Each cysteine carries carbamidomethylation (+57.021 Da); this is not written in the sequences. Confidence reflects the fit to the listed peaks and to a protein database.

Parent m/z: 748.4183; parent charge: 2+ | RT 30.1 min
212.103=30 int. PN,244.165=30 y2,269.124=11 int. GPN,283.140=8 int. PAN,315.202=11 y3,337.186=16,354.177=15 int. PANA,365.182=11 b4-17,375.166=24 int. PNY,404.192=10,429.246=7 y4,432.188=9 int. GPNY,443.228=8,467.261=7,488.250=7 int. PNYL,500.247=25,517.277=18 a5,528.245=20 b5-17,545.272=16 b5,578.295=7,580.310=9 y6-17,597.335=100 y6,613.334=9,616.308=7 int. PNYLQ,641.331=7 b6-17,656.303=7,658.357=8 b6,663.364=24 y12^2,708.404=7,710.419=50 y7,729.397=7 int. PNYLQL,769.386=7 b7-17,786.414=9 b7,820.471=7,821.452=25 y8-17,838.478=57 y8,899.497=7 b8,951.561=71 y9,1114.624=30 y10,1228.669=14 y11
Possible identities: {"LGPNYLQLPANAPK": 0.99}
Modified residues: none | Calculated monoisotopic mass: 1494.8195 Da | Intensity explained: 86% | Backbone bonds with an ion: 10 of 13 | Neutral mass: 1494.822 Da | Order not fixed by the main ion series: L1-G2, P9-A10, P13-K14

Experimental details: The analysed material came from Nicotiana benthamiana. Conditions of this sample: material: leaf; treatment: vehicle (DMSO). The digestion used trypsin. Precursors were fragmented using HCD; instrument: Q Exactive.